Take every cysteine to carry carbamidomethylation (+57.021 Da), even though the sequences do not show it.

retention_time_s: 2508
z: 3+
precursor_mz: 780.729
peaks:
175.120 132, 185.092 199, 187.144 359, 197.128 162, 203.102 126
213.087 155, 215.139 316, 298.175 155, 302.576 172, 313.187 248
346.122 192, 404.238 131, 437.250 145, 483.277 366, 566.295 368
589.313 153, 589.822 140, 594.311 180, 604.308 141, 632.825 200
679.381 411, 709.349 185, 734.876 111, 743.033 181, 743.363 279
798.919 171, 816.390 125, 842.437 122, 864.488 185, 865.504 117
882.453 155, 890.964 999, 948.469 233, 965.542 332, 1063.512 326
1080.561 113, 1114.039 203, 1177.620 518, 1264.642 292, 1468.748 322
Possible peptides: {"ITTEDPSKGFSPDTGKIEVYR": 0.99}
Molecular formula: C103H162N26O36 | Bond coverage: 17 of 20 | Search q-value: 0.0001 | Species: Aspergillus brasiliensis | Precursor neutral mass: 2339.165 Da
Annotated peaks:
175.120 y1
185.092 internal-PS
187.144 a2
197.128 b2-18
203.102 internal-TT
213.087 internal-DP
215.139 b2
298.175 b3-18
313.187 internal-PSK
346.122 internal-TED
404.238 y6(2+)
437.250 y3
483.277 y8(2+)
566.295 y4
589.313 y10(2+)
604.308 internal-PSKGFS
632.825 y11(2+)
679.381 y5
709.349 y19(3+)
734.876 y13(2+)
743.033 y20(3+)
743.363 y20(3+) M+1
798.919 y14(2+)
842.437 y15(2+)
864.488 y7
882.453 y16-17(2+)
890.964 y16(2+)
948.469 y17(2+)
965.542 y8
1063.512 y19(2+)
1080.561 y9
1114.039 y20(2+)
1177.620 y10
1264.642 y11
1468.748 y13

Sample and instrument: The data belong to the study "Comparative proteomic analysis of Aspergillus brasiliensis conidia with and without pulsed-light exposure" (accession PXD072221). The sample originates from Aspergillus brasiliensis CBS 101740. Proteins briefly migrated in SDS-PAGE, excised as a single band, cysteines alkylated, trypsin digested; label-free LC-MS/MS on a Q Exactive HF. Experimental condition: strain: CBS 101740; material: conidia; treatment: untreated control; dose: 0 J/cm2. Peptides were produced with trypsin as the protease. Measured on Q Exactive HF.